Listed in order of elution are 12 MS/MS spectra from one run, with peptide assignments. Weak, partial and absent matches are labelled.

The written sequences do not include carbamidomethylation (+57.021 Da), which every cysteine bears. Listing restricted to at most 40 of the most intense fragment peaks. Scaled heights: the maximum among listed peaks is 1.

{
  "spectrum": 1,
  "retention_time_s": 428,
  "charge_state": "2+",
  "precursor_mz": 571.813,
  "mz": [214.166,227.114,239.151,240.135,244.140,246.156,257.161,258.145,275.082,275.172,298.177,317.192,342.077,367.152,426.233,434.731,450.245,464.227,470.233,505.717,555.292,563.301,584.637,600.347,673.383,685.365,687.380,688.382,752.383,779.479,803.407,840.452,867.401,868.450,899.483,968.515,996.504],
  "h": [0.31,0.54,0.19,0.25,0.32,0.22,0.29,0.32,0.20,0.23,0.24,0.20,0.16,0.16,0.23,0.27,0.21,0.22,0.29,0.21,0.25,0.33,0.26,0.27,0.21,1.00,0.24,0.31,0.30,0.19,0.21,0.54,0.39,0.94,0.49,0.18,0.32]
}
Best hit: SRPETPK(lac)QK (70%)
Assignments: 275.172 y2, 673.383 y5, 899.483 y7, 450.245 y7 2+, 244.140 b2, 470.233 b4, 868.450 b7, 434.731 b7 2+, 996.504 b8, 257.161 y2-H2O, 258.145 y2-NH3, 227.114 b2-NH3, 840.452 a7, 968.515 a8, 563.301 precursor-NH3 2+, 426.233 internal PK(lac)Q

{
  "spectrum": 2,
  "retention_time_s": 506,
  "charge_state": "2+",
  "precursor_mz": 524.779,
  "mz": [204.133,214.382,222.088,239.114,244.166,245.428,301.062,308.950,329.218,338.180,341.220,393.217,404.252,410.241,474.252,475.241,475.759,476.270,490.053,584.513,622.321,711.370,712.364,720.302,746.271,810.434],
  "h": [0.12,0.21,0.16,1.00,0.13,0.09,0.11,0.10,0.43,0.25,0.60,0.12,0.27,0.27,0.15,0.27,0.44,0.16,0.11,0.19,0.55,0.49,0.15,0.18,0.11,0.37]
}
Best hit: THVGSYK(lac)GK (85%)
Assignments: 204.133 y2, 404.252 y3, 711.370 y6, 810.434 y7, 474.252 y8 2+, 239.114 b2, 338.180 b3

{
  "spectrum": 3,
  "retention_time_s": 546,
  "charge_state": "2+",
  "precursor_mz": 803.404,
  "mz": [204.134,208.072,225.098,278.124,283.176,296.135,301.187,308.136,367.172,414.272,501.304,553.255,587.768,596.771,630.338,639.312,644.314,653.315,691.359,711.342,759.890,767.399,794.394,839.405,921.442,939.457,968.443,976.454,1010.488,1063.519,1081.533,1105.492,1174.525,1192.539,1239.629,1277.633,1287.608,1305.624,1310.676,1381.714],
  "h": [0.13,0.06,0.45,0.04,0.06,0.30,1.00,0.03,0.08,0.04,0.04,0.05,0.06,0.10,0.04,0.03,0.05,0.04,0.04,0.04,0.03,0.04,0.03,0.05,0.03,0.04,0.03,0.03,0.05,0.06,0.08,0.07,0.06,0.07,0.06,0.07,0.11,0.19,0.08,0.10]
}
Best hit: SHAAGSK(lac)QHESIPGK (75%)
Assignments: 204.134 y2, 301.187 y3, 414.272 y4, 501.304 y5, 630.338 y6, 767.399 y7, 1239.629 y11, 1310.676 y12, 1381.714 y13, 691.359 y13 2+, 759.890 y14 2+, 225.098 b2, 296.135 b3, 367.172 b4, 711.342 b7, 839.405 b8, 976.454 b9, 1105.492 b10, 553.255 b10 2+, 1192.539 b11, 596.771 b11 2+, 1305.624 b12, 653.315 b12 2+, 283.176 y3-H2O, 278.124 b3-H2O, 1174.525 b11-H2O, 587.768 b11-H2O 2+, 1287.608 b12-H2O, 644.314 b12-H2O 2+, 1277.633 a12, 794.394 precursor-H2O 2+

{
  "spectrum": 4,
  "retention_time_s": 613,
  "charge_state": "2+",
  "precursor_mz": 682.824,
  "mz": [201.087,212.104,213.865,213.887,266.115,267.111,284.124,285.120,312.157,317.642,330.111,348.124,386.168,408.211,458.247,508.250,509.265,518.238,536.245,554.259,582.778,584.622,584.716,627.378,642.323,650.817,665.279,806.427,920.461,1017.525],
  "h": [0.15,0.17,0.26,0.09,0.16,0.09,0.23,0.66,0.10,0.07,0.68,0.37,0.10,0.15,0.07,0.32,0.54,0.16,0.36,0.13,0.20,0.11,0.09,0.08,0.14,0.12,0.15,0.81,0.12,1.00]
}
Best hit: EAM(ox)PNPK(lac)TSSSK (85%)
Assignments: 408.211 y4, 509.265 y5, 806.427 y7, 920.461 y8, 1017.525 y9, 582.778 y10 2+, 201.087 b2, 348.124 b3, 284.124 b3-CH4SO, 330.111 b3-H2O, 212.104 internal PN

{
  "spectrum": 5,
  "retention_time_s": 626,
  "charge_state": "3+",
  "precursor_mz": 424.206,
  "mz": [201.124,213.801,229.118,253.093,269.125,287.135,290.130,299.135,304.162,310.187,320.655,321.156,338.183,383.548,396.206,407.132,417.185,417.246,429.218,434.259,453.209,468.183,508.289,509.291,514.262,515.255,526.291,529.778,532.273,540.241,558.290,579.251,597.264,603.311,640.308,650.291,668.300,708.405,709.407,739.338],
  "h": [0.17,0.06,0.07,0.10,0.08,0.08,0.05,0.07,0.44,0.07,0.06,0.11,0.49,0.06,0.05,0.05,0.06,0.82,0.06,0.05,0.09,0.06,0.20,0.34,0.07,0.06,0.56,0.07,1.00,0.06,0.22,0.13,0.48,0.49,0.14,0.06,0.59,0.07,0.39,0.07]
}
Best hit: K(lac)HDSGAADLER (75%)
Assignments: 304.162 y2, 417.246 y3, 532.273 y4, 603.311 y5, 338.183 b2, 453.209 b3, 540.241 b4, 597.264 b5, 299.135 b5 2+, 668.300 b6, 739.338 b7, 287.135 y2-NH3, 514.262 y4-H2O, 321.156 b2-NH3, 579.251 b5-H2O, 290.130 b5-H2O 2+, 650.291 b6-H2O, 310.187 a2, 640.308 a6, 201.124 internal DL-CO, 229.118 internal DL, 253.093 internal HD

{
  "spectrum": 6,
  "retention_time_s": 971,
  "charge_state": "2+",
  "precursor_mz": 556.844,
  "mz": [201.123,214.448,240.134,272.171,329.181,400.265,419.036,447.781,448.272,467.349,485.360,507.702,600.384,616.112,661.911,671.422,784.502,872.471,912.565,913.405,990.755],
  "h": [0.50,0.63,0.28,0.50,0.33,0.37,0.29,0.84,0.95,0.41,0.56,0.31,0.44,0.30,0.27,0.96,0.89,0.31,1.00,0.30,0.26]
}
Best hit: TVQIAK(lac)KPR (85%)
Assignments: 272.171 y2, 400.265 y3, 600.384 y4, 671.422 y5, 784.502 y6, 912.565 y7, 201.123 b2, 329.181 b3, 448.272 y7-NH3 2+

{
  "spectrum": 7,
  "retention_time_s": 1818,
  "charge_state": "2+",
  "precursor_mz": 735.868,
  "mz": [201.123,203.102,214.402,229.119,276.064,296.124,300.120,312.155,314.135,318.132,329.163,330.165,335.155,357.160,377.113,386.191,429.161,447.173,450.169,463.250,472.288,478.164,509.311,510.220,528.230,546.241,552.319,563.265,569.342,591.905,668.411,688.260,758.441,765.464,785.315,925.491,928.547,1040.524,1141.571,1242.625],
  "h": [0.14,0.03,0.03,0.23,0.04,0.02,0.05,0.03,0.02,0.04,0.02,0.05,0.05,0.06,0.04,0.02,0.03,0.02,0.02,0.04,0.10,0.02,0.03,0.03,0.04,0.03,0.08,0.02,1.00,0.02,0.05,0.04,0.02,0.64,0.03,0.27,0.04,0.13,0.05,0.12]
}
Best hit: VETTDCPVPPK(lac)R (90%)
Assignments: 472.288 y3, 569.342 y4, 668.411 y5, 765.464 y6, 925.491 y7, 463.250 y7 2+, 1040.524 y8, 1141.571 y9, 1242.625 y10, 229.119 b2, 330.165 b3, 546.241 b5, 552.319 y4-NH3, 312.155 b3-H2O, 528.230 b5-H2O, 688.260 b6-H2O, 785.315 b7-H2O, 201.123 a2, 203.102 internal TT, 276.064 internal DC, 300.120 internal TTD-H2O, 318.132 internal TTD, 357.160 internal CPV, 377.113 internal TDC, 447.173 internal ETTD, 478.164 internal TTDC

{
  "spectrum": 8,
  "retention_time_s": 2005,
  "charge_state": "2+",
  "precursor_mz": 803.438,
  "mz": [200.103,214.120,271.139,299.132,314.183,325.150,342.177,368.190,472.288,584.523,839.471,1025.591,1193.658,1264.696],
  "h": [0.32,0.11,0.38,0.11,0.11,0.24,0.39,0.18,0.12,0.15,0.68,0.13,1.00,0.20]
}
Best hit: AQAAAPASVPAQAPK(lac)R (40%)
Assignments: 472.288 y3, 839.471 y7, 1193.658 y11, 1264.696 y12, 200.103 b2, 271.139 b3, 342.177 b4, 325.150 b4-NH3, 314.183 a4, 214.120 internal AAA, 368.190 internal PAQA

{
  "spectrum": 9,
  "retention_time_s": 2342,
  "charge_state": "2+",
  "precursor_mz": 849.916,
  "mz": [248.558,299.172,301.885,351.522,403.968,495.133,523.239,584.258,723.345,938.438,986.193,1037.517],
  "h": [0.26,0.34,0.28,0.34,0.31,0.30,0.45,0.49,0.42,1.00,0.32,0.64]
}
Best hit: FTDGQLVSQK(lac)SDSSK (40%)
Assignments: 523.239 y5, 723.345 y6, 938.438 y8, 1037.517 y9, 299.172 internal GQL

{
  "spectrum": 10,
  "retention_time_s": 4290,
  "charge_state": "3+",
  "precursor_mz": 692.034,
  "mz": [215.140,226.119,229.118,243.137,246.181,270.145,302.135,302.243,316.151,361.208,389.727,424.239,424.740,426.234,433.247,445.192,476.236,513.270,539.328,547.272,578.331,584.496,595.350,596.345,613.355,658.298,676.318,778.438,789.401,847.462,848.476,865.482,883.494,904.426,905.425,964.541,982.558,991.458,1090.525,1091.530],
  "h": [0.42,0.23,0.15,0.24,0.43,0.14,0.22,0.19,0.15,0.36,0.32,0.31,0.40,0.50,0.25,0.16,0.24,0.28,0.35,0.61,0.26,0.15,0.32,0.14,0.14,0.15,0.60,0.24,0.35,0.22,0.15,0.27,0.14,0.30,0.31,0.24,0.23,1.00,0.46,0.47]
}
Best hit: ELKPQK(lac)SVVSDLEADDVK as its M+2 isotope (75%)
Assignments: 246.181 y2, 361.208 y3, 476.236 y4, 547.272 y5, 676.318 y6, 789.401 y7, 904.426 y8, 991.458 y9, 1090.525 y10, 243.137 b2, 596.345 b5, 883.494 b7, 982.558 b8, 658.298 y6-H2O, 578.331 b5-H2O, 778.438 b6-H2O, 389.727 b6-H2O 2+, 865.482 b7-H2O, 433.247 b7-H2O 2+, 964.541 b8-H2O, 215.140 a2, 226.119 internal PQ, 229.118 internal DL, 302.135 internal VSD, 316.151 internal SDL, 426.234 internal PQK(lac), 445.192 internal SDLE, 513.270 internal PQK(lac)S, 905.425 y8 13C, 1091.530 y10 13C

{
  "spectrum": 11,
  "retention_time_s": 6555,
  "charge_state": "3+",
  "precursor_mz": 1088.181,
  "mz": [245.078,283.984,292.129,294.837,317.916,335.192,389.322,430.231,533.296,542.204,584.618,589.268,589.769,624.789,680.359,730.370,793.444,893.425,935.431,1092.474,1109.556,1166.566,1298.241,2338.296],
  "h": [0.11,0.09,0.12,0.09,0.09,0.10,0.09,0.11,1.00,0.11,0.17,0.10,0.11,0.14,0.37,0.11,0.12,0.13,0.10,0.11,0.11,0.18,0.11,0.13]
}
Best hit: NVTTK(lac)NYSEVIEVDESDVEEDIFPTTSK as its M+2 isotope (40%)
Assignments: 335.192 y3, 533.296 y5, 680.359 y6, 793.444 y7, 1166.566 y10, 730.370 b6, 893.425 b7, 1092.474 b9-NH3, 245.078 internal DE

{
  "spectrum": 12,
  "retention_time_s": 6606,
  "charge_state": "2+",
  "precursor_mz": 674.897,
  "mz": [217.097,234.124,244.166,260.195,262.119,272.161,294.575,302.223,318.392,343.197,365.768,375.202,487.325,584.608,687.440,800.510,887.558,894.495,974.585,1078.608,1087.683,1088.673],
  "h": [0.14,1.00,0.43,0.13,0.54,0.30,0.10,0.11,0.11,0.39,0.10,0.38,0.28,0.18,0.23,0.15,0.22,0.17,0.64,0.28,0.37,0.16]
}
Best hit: NFLSSLK(lac)GGLLK (90%)
Assignments: 260.195 y2, 487.325 y5, 687.440 y6, 800.510 y7, 887.558 y8, 974.585 y9, 1087.683 y10, 262.119 b2, 375.202 b3, 234.124 a2

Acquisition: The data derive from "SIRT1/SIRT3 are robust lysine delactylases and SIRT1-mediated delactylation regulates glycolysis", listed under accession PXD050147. Sampled organism(s): Homo sapiens. Recorded for this sample: strain: HepG2; material: cells; health: hepatoblastoma; genotype: SIRT1 knockout; extract: lysine lactylation peptide enrichment (pan anti-Kla). Proteins were cut into peptides with trypsin. The fragmentation method was HCD, and the measurements were made on Q Exactive HF.